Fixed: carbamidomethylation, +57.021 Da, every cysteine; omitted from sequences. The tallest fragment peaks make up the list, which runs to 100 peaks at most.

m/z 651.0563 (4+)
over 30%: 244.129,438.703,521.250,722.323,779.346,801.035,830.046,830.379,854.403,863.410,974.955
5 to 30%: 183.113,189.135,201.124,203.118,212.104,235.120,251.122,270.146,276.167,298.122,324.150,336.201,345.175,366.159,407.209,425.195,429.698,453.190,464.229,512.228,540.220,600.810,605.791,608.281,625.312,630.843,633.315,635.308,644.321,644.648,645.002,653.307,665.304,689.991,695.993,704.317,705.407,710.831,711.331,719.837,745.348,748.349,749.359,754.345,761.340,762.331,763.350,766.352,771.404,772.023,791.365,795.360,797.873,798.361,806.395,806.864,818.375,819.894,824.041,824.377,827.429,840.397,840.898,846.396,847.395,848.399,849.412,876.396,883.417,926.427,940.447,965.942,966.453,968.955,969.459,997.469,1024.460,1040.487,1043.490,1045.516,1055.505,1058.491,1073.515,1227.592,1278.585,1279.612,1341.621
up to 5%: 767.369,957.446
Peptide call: ISSPMHPSAGGQR(me)GGFGSPGGGSGGMSR(me) [70%]
What each peak is: b2-H2O+ 183.113 | y1+ 189.135 | b2+ 201.124 | internal PGG 212.104 | internal HP 235.120 | b3-H2O+ 270.146 | y2+ 276.167 | y7-H2O++ 324.150 | internal PMH 366.159 | y3+ 407.209 | y10-H2O++ 429.698 | y10++ 438.703 | internal SPMH 453.190 | y4+ 464.229 | y5+ 521.250 | y6+ 608.281 | a6+ 625.312 | b6+ 653.307 | y7+ 665.304 | y23+++ 695.993 | y8-H2O+ 704.317 | y8+ 722.323 | y9-H2O+ 761.340 | y25+++ 772.023 | y9+ 779.346 | y26+++ 801.035 | b17++ 819.894 | y27+++ 830.046 | y27+++ iso1 830.379 | y19++ 847.395 | b18-H2O++ 854.403 | b18++ 863.410 | y10+ 876.396 | y21++ 926.427 | b20++ 940.447 | y22-H2O++ 965.942 | b21++ 968.955 | b21++ iso1 969.459 | y22++ 974.955 | b22++ 997.469 | y23++ 1043.490

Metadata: The analysed material came from Homo sapiens. Urea lysis, reduction, alkylation, trypsin digestion, C18 desalting; immunoaffinity enrichment (MethylScan) with mono-methyl, asymmetric and symmetric dimethyl arginine motif antibodies; STAGE tip cleanup, secondary trypsin digest; label-free LC-MS/MS on Orbitrap Fusion Lumos. The protease here was trypsin. Fragmentation mode: HCD.